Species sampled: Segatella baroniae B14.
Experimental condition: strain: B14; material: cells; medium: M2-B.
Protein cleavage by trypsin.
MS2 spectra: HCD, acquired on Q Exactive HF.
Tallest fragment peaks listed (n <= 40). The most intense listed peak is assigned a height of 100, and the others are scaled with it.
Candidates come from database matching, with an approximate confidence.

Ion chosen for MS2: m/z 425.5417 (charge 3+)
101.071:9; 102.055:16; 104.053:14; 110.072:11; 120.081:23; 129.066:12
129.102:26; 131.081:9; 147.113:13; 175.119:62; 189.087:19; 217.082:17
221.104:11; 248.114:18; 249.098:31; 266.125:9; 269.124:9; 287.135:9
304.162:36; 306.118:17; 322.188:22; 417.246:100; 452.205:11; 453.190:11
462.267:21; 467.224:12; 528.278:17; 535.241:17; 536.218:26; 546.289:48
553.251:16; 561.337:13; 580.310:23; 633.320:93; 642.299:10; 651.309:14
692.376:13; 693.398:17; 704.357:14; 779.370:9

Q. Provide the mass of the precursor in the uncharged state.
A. Take the m/z, subtract 1.00728, multiply what remains by 3, and you get 1273.603 Da.

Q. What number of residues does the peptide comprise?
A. Residue count: 11.

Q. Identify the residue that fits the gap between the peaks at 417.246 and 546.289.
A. Measured gap 129.043 versus residue mass 129.043: a match to glutamate (E).

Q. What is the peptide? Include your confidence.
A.
- QHGFTASELER (99%)

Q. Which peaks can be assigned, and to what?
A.
- 175.119: y1
- 304.162: y2
- 417.246: y3
- 546.289: y4
- 633.320: y5
- 704.357: y6
- 266.125: b2
- 642.299: b6
- 287.135: y2-NH3
- 528.278: y4-H2O
- 248.114: b2-H2O
- 249.098: b2-NH3
- 306.118: b3-NH3
- 452.205: b4-H2O
- 453.190: b4-NH3
- 553.251: b5-H2O
- 101.071: a1
- 189.087: internal-SE-CO
- 217.082: internal-SE
- 102.055: imm(E)
- 110.072: imm(H)
- 120.081: imm(F)

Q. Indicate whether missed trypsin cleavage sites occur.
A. There are none.

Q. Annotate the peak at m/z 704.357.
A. The ion y6 gives the peak at m/z 704.357; it corresponds to the last 6 residues (ASELER), charge 1+.